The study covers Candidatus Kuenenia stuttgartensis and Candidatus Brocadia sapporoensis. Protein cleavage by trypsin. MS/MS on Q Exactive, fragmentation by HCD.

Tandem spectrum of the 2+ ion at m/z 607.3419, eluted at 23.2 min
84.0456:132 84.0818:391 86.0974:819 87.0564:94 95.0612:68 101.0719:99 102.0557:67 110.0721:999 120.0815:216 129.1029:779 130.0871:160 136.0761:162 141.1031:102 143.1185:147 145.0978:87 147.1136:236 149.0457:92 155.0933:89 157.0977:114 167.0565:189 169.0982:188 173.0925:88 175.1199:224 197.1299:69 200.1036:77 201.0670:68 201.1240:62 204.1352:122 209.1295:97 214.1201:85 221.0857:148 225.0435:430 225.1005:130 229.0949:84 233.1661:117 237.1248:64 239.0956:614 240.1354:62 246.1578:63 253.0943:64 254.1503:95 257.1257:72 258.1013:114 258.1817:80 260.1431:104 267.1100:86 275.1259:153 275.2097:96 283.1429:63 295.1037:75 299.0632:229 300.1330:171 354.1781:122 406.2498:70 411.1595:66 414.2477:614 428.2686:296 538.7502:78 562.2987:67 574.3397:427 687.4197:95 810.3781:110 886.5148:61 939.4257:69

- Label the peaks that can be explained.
  - immonium Q-NH3, 84.0456
- immonium K-NH3, 84.0818
- immonium L/I, 86.0974
- immonium N, 87.0564
- immonium Q, 101.0719
- a2, 129.1029
- y1-NH3, 130.0871
- y1, 147.1136
- b2, 157.0977
- b3, 214.1201
- int(GGN), 229.0949
- y2-NH3, 258.1817
- y2, 275.2097
- int(GGNA), 300.1330
- y3, 406.2498
- y5, 574.3397
- y6, 687.4197
- y8, 886.5148

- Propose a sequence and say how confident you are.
  VGGNAQIPAMKK
P(correct): 0.99

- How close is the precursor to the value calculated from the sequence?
  Calculated m/z: 607.3397; error: +3.6 ppm.